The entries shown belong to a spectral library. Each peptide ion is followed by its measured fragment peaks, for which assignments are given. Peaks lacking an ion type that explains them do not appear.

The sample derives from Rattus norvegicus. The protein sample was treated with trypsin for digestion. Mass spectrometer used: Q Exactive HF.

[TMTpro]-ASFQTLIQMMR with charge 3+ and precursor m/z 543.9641
* 120.081: 883 "imm. F"
* 158.092: 52 "y1-NH3"
* 175.119: 225 "y1"
* 187.144: 84 "int TL-CO"
* 215.139: 48 "int TL"
* 242.150: 97 "int IQ"
* 289.133: 102 "y2-NH3"
* 306.159: 94 "y2"
* 348.256: 44 "a1"
* 376.251: 240 "b1"
* 420.173: 73 "y3-NH3"
* 435.288: 53 "a2"
* 437.199: 200 "y3"
* 445.274: 235 "b2-H2O"
* 463.283: 828 "b2"
* 547.247: 95 "y4-H2O"
* 548.231: 139 "y4-NH3"
* 565.258: 635 "y4"
* 582.357: 217 "a3"
* 592.341: 161 "b3-H2O"
* 610.351: 555 "b3"
* 678.342: 999 "y5"
* 710.415: 57 "a4"
* 738.410: 382 "b4"
* 791.426: 400 "y6"
* 821.446: 286 "b5-H2O"
* 839.457: 286 "b5"
* 892.473: 510 "y7"
* 952.541: 49 "b6"
* 1002.521: 45 "y8-H2O"
* 1003.507: 68 "y8-NH3"
* 1020.532: 44 "y8"
Estimated probability: 0.99

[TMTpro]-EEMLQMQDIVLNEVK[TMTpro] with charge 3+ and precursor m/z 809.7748
* 242.150: 55 "int LQ"
* 244.093: 156 "int QD"
* 260.106: 75 "int QM"
* 305.214: 66 "tag ion"
* 357.177: 62 "int QDI"
* 375.133: 228 "int MQD"
* 434.257: 48 "b1"
* 451.320: 520 "y1"
* 503.192: 68 "int QMQD"
* 550.388: 321 "y2"
* 563.300: 143 "b2"
* 661.420: 47 "y3-H2O"
* 679.431: 152 "y3"
* 694.340: 580 "b3"
* 776.448: 47 "y4-NH3"
* 779.427: 43 "a4"
* 793.474: 324 "y4"
* 807.423: 696 "b4"
* 889.533: 60 "y5-NH3"
* 906.558: 233 "y5"
* 907.487: 54 "a5"
* 935.482: 999 "b5"
* 1005.627: 107 "y6"
* 1066.523: 327 "b6"
* 1194.581: 54 "b7"
* 1292.585: 50 "b8-NH3"
* 1309.609: 454 "b8"
* 1422.693: 67 "b9"
Estimated probability: 0.99

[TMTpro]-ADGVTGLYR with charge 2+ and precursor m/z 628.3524
* 136.076: 86 "imm. Y"
* 158.092: 51 "y1-NH3"
* 175.119: 174 "y1"
* 305.214: 49 "tag ion"
* 321.155: 66 "y2-NH3"
* 376.251: 33 "b1"
* 491.280: 75 "b2"
* 548.300: 47 "b3"
* 647.368: 66 "b4"
* 730.405: 33 "b5-H2O"
* 748.411: 35 "b5"
* 765.424: 651 "y7"
* 787.426: 44 "b6-H2O"
* 805.436: 143 "b6"
* 880.451: 63 "y8"
* 890.525: 36 "a7"
* 918.521: 86 "b7"
* 1255.695: 999 "prec"
Estimated probability: 0.99

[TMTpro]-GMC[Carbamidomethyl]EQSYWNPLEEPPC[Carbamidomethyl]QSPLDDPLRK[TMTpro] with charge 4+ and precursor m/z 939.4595
* 136.076: 86 "imm. Y"
* 159.091: 108 "imm. W"
* 183.149: 57 "int PL-CO"
* 211.144: 40 "int PL"
* 340.186: 54 "int PLE"
* 451.320: 30 "y1"
* 469.229: 52 "int PLEE"
* 493.275: 36 "b2"
* 653.306: 49 "b3"
* 782.348: 78 "b4"
* 817.557: 295 "y4"
* 910.407: 87 "b5"
* 932.584: 91 "y5"
* 979.428: 160 "b6-H2O"
* 997.439: 137 "b6"
* 1132.507: 32 "a7"
* 1142.491: 78 "b7-H2O"
* 1160.502: 143 "b7"
* 1257.749: 74 "y8"
* 1344.781: 59 "y9"
* 1346.582: 97 "b8"
* 1460.624: 107 "b9"
* 1557.675: 23 "b10"
* 1632.879: 40 "y11"
* 1653.734: 23 "b11-NH3"
* 1729.921: 220 "y12"
* 1809.954: 54 "y13-NH3"
* 1826.973: 999 "y13"
* 1938.007: 78 "y14-H2O"
* 1956.016: 58 "y14"
* 2067.047: 32 "y15-H2O"
* 2085.059: 57 "y15"
* 2277.182: 24 "y17-H2O"
* 2295.196: 103 "y17"
Estimated probability: 0.99